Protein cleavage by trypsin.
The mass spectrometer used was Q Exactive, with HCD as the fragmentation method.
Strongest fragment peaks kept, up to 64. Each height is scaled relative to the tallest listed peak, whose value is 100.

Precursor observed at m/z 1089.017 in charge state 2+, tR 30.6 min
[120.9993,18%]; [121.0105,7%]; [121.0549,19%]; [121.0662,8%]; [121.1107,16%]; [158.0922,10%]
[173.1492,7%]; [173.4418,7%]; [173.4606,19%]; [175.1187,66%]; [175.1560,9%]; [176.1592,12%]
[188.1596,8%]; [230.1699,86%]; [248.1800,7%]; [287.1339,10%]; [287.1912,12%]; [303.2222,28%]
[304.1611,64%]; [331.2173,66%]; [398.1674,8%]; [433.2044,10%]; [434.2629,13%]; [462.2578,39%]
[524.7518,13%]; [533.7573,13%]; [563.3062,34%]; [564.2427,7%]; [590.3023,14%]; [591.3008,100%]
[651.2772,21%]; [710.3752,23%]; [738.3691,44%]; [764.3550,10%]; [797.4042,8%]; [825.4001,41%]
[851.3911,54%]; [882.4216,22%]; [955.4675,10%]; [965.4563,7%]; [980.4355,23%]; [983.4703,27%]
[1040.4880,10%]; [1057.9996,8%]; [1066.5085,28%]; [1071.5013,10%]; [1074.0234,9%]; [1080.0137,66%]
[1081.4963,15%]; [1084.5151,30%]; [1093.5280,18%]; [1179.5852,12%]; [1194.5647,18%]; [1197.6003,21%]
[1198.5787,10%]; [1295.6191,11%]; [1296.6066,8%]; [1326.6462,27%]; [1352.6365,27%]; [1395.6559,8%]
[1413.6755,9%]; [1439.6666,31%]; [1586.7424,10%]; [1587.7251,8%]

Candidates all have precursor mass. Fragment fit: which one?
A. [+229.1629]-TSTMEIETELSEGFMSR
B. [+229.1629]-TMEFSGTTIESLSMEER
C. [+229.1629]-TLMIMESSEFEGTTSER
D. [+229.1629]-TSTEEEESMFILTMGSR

[+229.1629]-TMEFSGTTIESLSMEER, option B. Number of matched b and y ions: 3 for A, 25 for B, 3 for C and 2 for D.

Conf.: firm
Labelled peaks: 175.1187 y1 | 304.1611 y2 | 433.2044 y3 | 564.2427 y4 | 651.2772 y5 | 764.3550 y6 | 851.3911 y7 | 980.4355 y8 | 1093.5280 y9 | 1194.5647 y10 | 1295.6191 y11 | 1352.6365 y12 | 1439.6666 y13 | 1586.7424 y14 | 331.2173 b1 | 462.2578 b2 | 591.3008 b3 | 738.3691 b4 | 825.4001 b5 | 882.4216 b6 | 983.4703 b7 | 1084.5151 b8 | 1197.6003 b9 | 1326.6462 b10 | 1413.6755 b11 | 158.0922 y1-NH3 | 287.1339 y2-NH3 | 965.4563 b7-H2O | 1066.5085 b8-H2O | 1179.5852 b9-H2O | 1395.6559 b11-H2O | 303.2222 a1 | 434.2629 a2 | 563.3062 a3 | 710.3752 a4 | 797.4042 a5 | 1080.0137 precursor-H2O++ | 230.1699 intact tag